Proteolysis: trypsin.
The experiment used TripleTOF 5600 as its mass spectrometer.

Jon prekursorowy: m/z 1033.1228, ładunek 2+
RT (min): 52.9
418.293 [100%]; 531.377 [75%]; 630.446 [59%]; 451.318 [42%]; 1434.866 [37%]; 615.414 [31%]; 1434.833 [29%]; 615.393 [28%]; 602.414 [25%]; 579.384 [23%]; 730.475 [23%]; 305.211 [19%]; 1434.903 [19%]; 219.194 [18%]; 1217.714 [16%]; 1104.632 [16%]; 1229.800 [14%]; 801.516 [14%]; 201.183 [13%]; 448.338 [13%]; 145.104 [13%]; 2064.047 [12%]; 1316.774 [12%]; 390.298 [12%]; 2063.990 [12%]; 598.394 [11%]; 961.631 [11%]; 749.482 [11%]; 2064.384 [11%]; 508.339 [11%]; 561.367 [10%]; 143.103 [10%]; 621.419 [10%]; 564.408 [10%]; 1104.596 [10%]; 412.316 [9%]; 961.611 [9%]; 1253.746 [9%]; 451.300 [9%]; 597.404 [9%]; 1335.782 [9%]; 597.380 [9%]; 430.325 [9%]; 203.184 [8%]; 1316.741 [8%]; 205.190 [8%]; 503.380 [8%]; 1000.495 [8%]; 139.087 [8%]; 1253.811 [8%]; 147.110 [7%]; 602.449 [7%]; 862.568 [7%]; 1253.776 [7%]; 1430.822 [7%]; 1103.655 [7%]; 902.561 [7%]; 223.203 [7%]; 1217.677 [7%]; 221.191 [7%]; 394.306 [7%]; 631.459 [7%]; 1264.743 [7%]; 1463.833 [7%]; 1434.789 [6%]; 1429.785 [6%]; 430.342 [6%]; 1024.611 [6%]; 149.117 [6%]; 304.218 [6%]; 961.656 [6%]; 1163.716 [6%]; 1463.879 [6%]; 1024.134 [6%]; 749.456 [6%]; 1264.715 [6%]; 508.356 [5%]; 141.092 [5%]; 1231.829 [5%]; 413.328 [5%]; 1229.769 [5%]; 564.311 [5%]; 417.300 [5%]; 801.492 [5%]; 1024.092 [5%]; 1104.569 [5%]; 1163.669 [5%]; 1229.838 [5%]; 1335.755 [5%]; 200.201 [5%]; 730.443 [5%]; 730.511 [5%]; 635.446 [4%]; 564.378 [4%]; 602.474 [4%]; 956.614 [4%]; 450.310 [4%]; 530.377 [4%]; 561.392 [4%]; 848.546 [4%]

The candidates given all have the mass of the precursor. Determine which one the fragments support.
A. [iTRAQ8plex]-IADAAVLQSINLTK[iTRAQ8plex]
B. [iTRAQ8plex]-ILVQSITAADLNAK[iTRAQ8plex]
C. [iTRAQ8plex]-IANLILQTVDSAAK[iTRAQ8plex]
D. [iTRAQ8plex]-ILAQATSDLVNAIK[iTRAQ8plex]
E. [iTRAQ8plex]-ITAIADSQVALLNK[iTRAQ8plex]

D = [iTRAQ8plex]-ILAQATSDLVNAIK[iTRAQ8plex].

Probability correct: 0.99
Fragment ions:
305.211: tag ion
390.298: a1
418.293: b1
451.318: y1
503.380: a2
531.377: b2
564.408: y2
602.414: b3
635.446: y3
730.475: b4
749.482: y4
801.516: b5
848.546: y5
902.561: b6
961.631: y6
1024.134: parent-H2O^2+
1024.611: parent-NH3^2+
1104.632: b8
1163.716: y8
1217.714: b9
1264.743: y9
1316.774: b10
1335.782: y10
1430.822: b11
1463.833: y11